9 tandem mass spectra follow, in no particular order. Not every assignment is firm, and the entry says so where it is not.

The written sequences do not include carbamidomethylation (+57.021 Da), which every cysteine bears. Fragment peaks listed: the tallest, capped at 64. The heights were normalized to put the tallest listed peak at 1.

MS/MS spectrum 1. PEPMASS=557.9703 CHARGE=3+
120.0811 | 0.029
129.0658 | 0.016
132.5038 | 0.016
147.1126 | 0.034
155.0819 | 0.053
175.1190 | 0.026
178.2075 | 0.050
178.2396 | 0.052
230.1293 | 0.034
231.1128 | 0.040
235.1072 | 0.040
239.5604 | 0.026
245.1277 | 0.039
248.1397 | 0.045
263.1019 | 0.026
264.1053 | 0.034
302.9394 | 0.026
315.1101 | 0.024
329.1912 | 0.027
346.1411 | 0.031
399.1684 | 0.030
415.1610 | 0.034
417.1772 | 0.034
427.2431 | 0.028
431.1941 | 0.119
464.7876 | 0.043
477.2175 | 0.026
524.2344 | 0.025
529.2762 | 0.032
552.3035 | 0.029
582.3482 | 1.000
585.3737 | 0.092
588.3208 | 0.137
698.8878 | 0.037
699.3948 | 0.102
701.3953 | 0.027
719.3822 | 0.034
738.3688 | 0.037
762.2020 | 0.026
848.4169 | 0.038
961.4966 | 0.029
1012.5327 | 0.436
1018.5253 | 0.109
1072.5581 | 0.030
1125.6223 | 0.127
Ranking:
* QFSALIPAFDPRPGR	0.90
Matched intensity: 62%; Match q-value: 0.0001
Interpreted peaks: {"120.08": "immonium F", "155.08": "internal PG", "175.12": "y(1)", "235.11": "internal FS", "248.14": "a(2)", "263.10": "internal FD", "329.19": "y(3)", "346.14": "b(3)-NH3", "417.18": "b(4)-NH3", "431.19": "internal PAFD", "529.28": "b(5)-H2O", "582.35": "y(5)", "698.89": "y(13)++", "1012.53": "y(9)", "1125.62": "y(10)"}

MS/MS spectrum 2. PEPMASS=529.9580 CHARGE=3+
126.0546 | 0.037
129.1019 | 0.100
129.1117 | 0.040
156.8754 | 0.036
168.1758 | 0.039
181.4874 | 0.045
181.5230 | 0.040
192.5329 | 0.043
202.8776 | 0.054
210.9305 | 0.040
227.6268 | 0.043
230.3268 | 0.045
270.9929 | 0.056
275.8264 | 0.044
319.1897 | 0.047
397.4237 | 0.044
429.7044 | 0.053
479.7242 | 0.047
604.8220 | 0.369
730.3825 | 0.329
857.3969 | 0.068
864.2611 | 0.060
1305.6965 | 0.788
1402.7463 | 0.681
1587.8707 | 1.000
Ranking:
* KGPPPPPTATEPSRR	0.90
Matched intensity: 52%; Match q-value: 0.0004
Interpreted peaks: {"604.82": "y(11)++", "730.38": "y(14)++", "1305.70": "y(12)", "1402.75": "y(13)"}

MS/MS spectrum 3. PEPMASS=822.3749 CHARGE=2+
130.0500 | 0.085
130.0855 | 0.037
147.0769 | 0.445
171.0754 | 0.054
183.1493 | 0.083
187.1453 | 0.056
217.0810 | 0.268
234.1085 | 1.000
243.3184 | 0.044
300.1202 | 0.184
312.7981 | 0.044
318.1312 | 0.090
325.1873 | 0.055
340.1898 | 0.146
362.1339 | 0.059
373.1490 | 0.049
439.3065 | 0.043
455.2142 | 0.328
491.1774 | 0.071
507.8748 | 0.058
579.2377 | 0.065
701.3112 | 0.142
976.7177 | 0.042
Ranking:
* STEFNPIEDYTISQ	0.90
Matched intensity: 75%; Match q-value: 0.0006; Protein's organism: Trichoplusia ni
Interpreted peaks: {"130.05": "y(1)-NH3", "147.08": "y(1)", "171.08": "b(2)-H2O", "217.08": "y(2)-NH3", "234.11": "y(2)", "300.12": "b(3)-H2O", "318.13": "b(3)", "325.19": "internal NPI", "455.21": "internal PIED", "579.24": "b(5)"}

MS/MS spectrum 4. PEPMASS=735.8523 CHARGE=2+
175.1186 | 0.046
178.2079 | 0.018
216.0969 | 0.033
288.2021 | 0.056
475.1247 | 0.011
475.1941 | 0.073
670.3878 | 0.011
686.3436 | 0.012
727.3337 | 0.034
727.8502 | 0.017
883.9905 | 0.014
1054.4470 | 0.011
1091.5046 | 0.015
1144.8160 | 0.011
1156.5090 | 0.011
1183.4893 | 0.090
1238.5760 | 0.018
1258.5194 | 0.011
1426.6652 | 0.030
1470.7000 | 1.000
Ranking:
* TNFNERYEELR	0.90
Matched intensity: 86%; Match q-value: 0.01
Interpreted peaks: {"175.12": "y(1)", "216.10": "b(2)", "288.20": "y(2)", "727.33": "p-NH3++", "1054.45": "b(8)", "1091.50": "y(8)-NH3", "1183.49": "b(9)", "1238.58": "y(9)-NH3", "1470.70": "p"}

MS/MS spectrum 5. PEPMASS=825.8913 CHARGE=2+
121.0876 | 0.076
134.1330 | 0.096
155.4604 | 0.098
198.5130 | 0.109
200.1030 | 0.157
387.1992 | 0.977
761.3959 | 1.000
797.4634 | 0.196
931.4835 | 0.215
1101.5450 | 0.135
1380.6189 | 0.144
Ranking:
* GAAAGGTSM[+15.9949]GSSTLVPDR	0.60
Interpreted peaks: {"200.10": "b(3)", "387.20": "y(3)", "931.48": "y(9)", "1380.62": "y(14)"}

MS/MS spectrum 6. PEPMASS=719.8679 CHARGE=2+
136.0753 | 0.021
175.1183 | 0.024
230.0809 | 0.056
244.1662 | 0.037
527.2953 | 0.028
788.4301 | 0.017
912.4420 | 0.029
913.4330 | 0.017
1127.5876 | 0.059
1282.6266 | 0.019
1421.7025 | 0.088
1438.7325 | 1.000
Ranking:
* RAALDEYVSSTAR	0.90
Matched intensity: 80%; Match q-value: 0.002; Protein's organism: Trichoplusia ni
Interpreted peaks: {"136.08": "immonium Y", "175.12": "y(1)", "527.30": "b(5)", "912.44": "y(8)", "1282.63": "y(12)", "1438.73": "p"}

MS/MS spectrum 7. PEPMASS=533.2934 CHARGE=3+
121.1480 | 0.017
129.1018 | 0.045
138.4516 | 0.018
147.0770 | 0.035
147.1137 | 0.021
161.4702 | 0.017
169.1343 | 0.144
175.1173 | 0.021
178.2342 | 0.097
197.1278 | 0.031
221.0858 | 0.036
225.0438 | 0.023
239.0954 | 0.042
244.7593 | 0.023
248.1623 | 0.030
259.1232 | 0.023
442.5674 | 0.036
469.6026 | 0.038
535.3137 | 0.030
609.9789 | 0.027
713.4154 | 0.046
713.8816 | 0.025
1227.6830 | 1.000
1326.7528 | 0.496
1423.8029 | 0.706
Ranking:
* SSPVGTTTARPVTAPR	0.90
Matched intensity: 81%; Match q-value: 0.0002; Protein's organism: Trichoplusia ni
Interpreted peaks: {"147.08": "a(2)", "169.13": "internal PV-CO", "175.12": "y(1)", "197.13": "internal PV", "535.31": "y(10)++", "1227.68": "y(12)", "1326.75": "y(13)", "1423.80": "y(14)"}

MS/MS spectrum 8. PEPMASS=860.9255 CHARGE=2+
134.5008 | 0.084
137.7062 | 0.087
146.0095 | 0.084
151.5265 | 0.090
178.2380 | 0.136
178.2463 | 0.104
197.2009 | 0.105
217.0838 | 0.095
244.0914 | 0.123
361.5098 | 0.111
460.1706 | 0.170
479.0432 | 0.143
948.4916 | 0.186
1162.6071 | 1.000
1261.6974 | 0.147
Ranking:
* TDDQVTIECAEAIKK	0.90
Matched intensity: 22%; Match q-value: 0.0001
Interpreted peaks: {"217.08": "b(2)", "460.17": "b(4)", "948.49": "y(8)", "1261.70": "y(11)"}

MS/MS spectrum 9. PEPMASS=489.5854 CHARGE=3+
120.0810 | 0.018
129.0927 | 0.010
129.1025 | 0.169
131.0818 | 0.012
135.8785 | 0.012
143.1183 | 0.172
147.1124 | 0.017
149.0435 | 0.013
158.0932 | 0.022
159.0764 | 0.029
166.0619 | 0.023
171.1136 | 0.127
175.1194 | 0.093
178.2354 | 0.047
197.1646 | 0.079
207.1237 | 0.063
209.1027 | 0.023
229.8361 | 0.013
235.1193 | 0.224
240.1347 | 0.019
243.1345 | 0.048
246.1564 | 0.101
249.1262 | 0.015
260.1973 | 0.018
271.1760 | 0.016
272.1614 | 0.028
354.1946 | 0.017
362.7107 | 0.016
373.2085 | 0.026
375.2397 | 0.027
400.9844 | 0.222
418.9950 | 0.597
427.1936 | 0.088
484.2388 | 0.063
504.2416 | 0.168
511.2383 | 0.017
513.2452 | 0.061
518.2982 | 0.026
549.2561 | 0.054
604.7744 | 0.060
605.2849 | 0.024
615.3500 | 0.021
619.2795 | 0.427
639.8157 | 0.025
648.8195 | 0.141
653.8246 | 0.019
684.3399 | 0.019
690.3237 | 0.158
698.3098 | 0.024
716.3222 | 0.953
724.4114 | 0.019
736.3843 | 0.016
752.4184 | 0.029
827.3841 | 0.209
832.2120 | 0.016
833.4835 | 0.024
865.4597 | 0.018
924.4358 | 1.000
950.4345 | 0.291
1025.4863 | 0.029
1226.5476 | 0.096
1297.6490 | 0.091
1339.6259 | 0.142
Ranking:
* VASALTPHAPSMER	0.99
Matched intensity: 46%; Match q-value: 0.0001
Interpreted peaks: {"131.08": "internal AS-CO", "143.12": "a(2)", "158.09": "y(1)-NH3", "159.08": "internal AS", "171.11": "b(2)", "175.12": "y(1)", "207.12": "internal PH-CO", "209.10": "y(3)-H2O++", "235.12": "internal PH", "240.13": "b(3)-H2O", "272.16": "internal SAL", "373.21": "internal SALT", "504.24": "y(9)-H2O++", "513.25": "y(9)++", "619.28": "y(5)", "639.82": "y(12)-H2O++", "648.82": "y(12)++", "684.34": "y(13)++", "690.32": "y(6)", "827.38": "y(7)", "924.44": "y(8)", "1025.49": "y(9)"}

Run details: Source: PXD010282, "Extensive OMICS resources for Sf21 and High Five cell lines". Species in the dataset: Spodoptera frugiperda and Trichoplusia ni. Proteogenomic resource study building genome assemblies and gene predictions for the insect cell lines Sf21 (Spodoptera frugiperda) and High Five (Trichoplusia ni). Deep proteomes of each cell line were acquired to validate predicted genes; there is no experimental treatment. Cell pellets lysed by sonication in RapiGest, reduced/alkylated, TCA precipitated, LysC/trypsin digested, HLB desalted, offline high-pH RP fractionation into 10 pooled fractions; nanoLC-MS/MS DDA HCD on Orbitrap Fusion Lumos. The proteins underwent trypsin digestion. Charge deconvolution was applied to those fragments whose charge was readable.